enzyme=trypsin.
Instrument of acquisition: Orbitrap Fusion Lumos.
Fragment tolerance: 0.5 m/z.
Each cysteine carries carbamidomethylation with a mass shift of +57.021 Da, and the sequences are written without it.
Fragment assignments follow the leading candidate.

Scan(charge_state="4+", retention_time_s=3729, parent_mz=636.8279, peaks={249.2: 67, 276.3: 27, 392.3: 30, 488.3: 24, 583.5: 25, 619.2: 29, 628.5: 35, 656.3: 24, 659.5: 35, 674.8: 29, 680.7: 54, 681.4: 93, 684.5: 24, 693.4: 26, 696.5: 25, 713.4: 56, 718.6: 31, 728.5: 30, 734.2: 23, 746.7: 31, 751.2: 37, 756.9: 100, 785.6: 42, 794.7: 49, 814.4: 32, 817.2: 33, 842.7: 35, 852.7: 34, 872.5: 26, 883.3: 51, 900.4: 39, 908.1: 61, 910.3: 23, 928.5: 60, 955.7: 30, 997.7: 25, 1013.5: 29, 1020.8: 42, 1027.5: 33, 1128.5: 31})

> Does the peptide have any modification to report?
No modifications to list.

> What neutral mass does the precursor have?
The expression (m/z − 1.00728) × 4 evaluates to 2543.282 Da.

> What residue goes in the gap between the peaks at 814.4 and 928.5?
Delta = 114.1; match: asparagine (N) (residue mass 114.0).

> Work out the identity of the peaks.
{"y20+++": 756.9, "a2+": 249.2, "y16++": 908.1, "y8+": 928.5, "y6+": 713.4, "y18+++": 680.7, "y21+++": 794.7, "y14++": 785.6, "y18++": 1020.8, "y11++": 628.5, "y15++": 842.7, "y9+": 1027.5, "y7+": 814.4, "y19+++ or b19+++": 718.6, "y13++": 728.5, "b3+": 392.3, "y11-H2O++": 619.2, "y2+": 276.3, "y4+": 488.3}

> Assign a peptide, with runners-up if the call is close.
{"YLDIPKMLDAEDIVNTPKPDEK": "secure, 99%"}

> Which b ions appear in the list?
b3.

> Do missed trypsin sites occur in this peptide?
After K6; 1 in total.

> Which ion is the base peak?
The m/z 756.9 peak is y20+++, meaning the last 20 residues (DIPKMLDAEDIVNTPKPDEK), charge 3+.